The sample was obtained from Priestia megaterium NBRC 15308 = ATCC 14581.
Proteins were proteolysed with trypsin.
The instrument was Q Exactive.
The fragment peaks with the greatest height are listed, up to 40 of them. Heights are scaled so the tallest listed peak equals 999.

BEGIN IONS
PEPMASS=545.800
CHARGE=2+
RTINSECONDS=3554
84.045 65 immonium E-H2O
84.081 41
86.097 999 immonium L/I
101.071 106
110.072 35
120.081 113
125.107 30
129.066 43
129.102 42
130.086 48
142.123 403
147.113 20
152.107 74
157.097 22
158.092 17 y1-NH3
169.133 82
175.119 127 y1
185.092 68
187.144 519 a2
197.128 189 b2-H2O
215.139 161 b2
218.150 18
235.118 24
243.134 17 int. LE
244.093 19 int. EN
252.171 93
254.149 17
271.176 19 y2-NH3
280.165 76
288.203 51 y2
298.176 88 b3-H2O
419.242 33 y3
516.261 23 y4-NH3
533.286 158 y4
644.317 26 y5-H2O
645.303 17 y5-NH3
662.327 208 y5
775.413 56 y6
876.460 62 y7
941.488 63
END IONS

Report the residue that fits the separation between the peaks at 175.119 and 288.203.
The gap amounts to 113.084; the matching residue is leucine or isoleucine (L/I) at residue mass 113.084.

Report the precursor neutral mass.
1089.585 Da, which is the difference m/z − 1.00728 multiplied by 2.

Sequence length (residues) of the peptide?
The peptide is 9 residues long.

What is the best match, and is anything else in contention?
ITTLENMIR [0.99]

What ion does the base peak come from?
For m/z 86.097, the assignment is immonium L/I: the immonium ion of leucine or isoleucine.